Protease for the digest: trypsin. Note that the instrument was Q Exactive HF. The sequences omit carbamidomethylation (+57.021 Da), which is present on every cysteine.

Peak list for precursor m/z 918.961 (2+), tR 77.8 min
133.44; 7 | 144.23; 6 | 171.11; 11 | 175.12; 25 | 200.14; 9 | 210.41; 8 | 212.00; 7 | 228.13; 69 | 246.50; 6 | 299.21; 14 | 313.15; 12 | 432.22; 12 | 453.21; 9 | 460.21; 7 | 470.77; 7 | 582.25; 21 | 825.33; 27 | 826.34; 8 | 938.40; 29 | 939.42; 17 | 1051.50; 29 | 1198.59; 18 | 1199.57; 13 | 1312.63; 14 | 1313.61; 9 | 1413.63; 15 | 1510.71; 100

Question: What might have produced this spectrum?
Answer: GGLVPTNFLIQDEYDR
Confidence in the match: 99%

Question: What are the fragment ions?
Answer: internal GL 171.11, y1 175.12, a3 200.14, b3 228.13, internal PTN 313.15, y3 453.21, y4 582.25, y6 825.33, y8 1051.50, y9 1198.59, y10 1312.63, y12 1510.71

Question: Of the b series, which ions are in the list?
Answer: b3.